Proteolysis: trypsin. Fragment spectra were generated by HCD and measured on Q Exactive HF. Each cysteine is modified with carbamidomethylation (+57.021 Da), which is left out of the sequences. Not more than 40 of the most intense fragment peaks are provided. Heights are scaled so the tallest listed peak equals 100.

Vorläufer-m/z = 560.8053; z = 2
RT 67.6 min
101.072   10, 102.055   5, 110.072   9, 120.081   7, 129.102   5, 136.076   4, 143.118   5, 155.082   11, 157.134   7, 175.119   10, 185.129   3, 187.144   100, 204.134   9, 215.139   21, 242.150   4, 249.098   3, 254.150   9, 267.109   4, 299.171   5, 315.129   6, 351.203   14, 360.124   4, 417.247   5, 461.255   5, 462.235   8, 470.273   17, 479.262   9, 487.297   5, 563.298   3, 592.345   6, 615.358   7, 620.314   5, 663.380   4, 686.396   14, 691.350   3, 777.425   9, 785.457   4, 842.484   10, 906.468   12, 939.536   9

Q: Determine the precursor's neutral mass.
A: Computed: 1119.596 Da. Method: (m/z − 1.00728) × 2.

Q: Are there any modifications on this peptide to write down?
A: Negative.

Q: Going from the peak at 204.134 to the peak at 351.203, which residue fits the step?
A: They sit 147.069 apart, and that matches phenylalanine (F) (residue mass 147.068).

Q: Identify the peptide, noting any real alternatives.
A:
1. TLENAIQFGK, confident, 99%

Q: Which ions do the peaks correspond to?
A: Q immonium 101.07, E immonium 102.06, F immonium 120.08, y1-H2O 129.10, internal AI-CO 157.13, internal AI 185.13, a2 187.14, y2 204.13, b2 215.14, internal IQ 242.15, internal NAI 299.17, internal ENA 315.13, y3 351.20, y4-NH3 462.24, y4 479.26, y5 592.35, y6 663.38, y7 777.43, y8 906.47

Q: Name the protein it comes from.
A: Dynein axonemal heavy chain 7 (CHLRE_02g141606v5, A0A2K3E486), residues 3148 to 3157; it is shared, with other genes numbering 1.